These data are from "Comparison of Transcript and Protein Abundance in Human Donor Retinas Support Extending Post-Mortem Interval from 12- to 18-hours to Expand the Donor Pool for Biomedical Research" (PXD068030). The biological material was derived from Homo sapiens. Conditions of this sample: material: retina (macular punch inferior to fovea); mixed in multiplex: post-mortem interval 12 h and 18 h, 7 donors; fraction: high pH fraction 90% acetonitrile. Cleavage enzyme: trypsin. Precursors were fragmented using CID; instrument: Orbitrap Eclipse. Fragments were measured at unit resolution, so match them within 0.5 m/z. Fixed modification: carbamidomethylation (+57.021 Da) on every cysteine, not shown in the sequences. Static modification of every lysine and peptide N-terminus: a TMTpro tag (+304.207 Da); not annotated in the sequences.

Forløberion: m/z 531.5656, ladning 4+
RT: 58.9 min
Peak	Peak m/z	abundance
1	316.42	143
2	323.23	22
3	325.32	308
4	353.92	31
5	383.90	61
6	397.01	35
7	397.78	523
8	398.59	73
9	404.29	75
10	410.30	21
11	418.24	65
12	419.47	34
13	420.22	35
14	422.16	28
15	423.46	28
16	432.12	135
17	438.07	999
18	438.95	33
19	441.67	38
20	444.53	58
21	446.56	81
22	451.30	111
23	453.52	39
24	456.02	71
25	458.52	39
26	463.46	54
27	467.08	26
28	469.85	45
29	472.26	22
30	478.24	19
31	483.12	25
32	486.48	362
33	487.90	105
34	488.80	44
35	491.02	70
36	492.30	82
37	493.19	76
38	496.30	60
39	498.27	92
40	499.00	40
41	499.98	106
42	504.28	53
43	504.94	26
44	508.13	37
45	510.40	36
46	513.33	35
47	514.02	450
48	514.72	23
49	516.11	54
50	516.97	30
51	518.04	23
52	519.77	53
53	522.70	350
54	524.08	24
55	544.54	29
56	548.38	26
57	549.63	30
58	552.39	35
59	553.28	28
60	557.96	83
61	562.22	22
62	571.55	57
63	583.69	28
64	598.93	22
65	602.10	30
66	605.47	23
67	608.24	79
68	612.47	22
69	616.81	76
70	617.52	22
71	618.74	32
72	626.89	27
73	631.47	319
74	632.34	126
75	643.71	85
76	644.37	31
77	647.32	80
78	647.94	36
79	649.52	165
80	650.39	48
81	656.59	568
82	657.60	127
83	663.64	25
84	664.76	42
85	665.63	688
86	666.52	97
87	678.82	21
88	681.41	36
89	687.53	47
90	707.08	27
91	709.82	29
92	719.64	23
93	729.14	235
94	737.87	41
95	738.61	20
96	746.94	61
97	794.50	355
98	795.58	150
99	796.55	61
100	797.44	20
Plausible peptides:
1. VQVYPPVGAASTPTK | near certain
Mods: only the fixed ones; Elemental formula: C85[13C]14H161N19[15N]4O27; Calculated mass: 2122.2283 Da; Mass error: +2.3 ppm; Explained intensity: 29%; Protein: S-arrestin (SAG, P10523); Neutral mass: 2122.233 Da; Order taken from the database: Q2-V3, P5-A10, S11-T12
What each peak is:
  451.30 y1
  552.39 y2
  649.52 y3
  325.32 y3²⁺
  665.63 y11²⁺
  404.29 b1
  631.47 b3
  794.50 b4
  643.71 b10²⁺
  729.14 b12-H2O²⁺
  316.42 b3²⁺ or y3-H2O²⁺
  632.34 b3 iso1
  650.39 y3 iso1
  795.58 b4 iso1